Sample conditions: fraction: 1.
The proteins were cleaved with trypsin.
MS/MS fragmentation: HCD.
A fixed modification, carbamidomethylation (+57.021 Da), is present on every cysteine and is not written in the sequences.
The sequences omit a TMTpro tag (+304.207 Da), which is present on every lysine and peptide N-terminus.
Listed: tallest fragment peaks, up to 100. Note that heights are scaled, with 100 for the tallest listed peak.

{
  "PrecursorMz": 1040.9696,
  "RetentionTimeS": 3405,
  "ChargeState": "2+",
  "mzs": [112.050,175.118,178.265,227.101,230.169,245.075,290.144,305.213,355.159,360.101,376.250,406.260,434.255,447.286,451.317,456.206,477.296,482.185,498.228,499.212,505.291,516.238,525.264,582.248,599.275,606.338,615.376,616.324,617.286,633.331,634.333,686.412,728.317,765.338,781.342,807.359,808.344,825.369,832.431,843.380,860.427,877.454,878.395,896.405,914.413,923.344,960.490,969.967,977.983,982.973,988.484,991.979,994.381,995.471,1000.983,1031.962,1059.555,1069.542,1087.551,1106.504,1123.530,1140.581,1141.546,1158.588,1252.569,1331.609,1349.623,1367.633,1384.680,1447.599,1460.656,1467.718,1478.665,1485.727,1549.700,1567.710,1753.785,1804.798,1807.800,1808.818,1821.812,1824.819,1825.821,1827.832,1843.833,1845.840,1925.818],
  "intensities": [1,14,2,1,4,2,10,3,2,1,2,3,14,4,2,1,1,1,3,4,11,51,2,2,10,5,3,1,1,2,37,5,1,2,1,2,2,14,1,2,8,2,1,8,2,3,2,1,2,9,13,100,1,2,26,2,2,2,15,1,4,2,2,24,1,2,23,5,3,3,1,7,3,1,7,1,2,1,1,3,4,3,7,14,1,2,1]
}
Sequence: EAEPEQVAPET(ph)PEDR
Estimated confidence: confident, 99%
Modified residues: phosphorylation on T11
Formula: C78[13C]7H135N20[15N]2O36P
Theoretical neutral mass: 2079.9323 Da
Mass error: -3.7 ppm
Intensity explained: 76%
Measured neutral mass: 2079.925 Da
Peak labels:
p-98^2 991.979
y4 516.238
b3 634.333
b8 1158.588
y12-98 1349.623
b7 1087.551
b1 434.255
y7-98 825.369
y1 175.118
b6 988.484
b2 505.291
y5-98 599.275
y2 290.144
b5 860.427
y8-98 896.405
b11-98 1467.718
y14-98 1549.700
a3 606.338
y4-17 499.212
y10-98 1123.530
b10 1384.680
cleaved tag 305.213
y7 923.344
y13-98 1478.665
a1 406.260
y4-18 498.228
y12 1447.599
a7 1059.555
a6 960.490
y9-98 995.471
b7-18 1069.542
int(PEQ) 355.159
b8-18 1140.581
int(PEQVA) 525.264
p-18^2 1031.962
int(ED) 245.075
y8 994.381
int(EP) 227.101
a2 477.296
y6-98 728.317
y11-98 1252.569
a5 832.431
b3-18 616.324